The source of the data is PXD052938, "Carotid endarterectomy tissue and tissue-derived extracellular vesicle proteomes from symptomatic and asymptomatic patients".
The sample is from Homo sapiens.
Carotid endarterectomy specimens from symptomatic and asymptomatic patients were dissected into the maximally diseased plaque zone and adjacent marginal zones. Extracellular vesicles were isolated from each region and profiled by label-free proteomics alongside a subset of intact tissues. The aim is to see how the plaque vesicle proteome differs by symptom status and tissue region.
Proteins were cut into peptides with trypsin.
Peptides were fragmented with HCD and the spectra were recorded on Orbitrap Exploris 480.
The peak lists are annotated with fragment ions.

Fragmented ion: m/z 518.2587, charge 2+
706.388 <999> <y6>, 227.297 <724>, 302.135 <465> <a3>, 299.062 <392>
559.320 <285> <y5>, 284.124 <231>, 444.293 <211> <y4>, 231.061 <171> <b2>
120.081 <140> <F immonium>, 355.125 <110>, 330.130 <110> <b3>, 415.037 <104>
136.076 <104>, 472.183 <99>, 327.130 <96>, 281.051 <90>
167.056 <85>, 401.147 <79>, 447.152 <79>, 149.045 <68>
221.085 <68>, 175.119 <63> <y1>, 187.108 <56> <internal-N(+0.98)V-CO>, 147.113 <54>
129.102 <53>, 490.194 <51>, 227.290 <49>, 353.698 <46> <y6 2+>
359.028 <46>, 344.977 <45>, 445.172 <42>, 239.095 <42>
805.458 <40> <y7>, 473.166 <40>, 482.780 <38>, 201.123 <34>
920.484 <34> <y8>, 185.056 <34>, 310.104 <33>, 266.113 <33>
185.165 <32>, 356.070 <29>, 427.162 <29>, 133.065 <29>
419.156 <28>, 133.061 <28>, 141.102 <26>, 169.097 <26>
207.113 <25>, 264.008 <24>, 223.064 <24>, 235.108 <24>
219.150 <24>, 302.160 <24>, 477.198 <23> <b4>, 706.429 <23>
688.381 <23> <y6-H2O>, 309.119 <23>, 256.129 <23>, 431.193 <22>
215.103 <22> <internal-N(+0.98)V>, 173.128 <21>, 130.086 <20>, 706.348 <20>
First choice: DN(+0.98)VFDGLVR (prob. 0.99)
Mods: deamidation on N2
Chemical formula: C45H70N12O16
Calculated mass: 1034.5033 Da
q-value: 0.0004
Protein match: Apolipoprotein B-100 (APOB, P04114)
Location: 4169-4177
Taxon: Homo sapiens